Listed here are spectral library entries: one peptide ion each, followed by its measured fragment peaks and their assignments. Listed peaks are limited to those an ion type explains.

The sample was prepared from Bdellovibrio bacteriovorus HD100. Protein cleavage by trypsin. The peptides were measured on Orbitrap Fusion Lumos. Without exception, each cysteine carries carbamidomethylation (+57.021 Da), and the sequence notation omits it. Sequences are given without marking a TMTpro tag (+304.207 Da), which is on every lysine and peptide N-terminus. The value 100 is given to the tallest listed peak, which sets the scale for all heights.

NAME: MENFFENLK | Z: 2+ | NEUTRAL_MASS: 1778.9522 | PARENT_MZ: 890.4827
305.21 (I=34) cleaved tag
408.26 (I=19) a1
436.25 (I=52) b1
451.32 (I=100) y1
564.40 (I=31) y2
565.30 (I=41) b2
678.44 (I=50) y3
679.34 (I=47) b3
798.41 (I=26) a4
807.49 (I=39) y4
826.41 (I=55) b4
881.47 (I=13) p-H2O²⁺
881.97 (I=35) p-NH3²⁺
954.56 (I=33) y5
973.48 (I=43) b5
1101.63 (I=18) y6
1102.52 (I=50) b6
1188.56 (I=8) a7
1215.67 (I=16) y7
1216.56 (I=59) b7
1301.64 (I=9) a8
1329.64 (I=32) b8
1344.70 (I=16) y8
$$$$
Conf.: 0.99

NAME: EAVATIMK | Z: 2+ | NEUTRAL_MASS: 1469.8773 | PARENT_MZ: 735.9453
305.21 (I=27) cleaved tag
406.26 (I=15) a1
434.26 (I=80) b1
451.32 (I=69) y1
477.30 (I=9) a2
505.29 (I=88) b2
576.37 (I=21) a3
582.36 (I=87) y2
604.36 (I=100) b3
675.40 (I=80) b4
695.44 (I=40) y3
726.94 (I=13) p-H2O²⁺
748.45 (I=6) a5
758.44 (I=28) b5-H2O
776.45 (I=85) b5
796.49 (I=57) y4
861.53 (I=10) a6
867.53 (I=68) y5
871.52 (I=43) b6-H2O
889.53 (I=49) b6
966.59 (I=22) y6
1020.57 (I=37) b7
1037.63 (I=33) y7
$$$$
Conf.: 0.99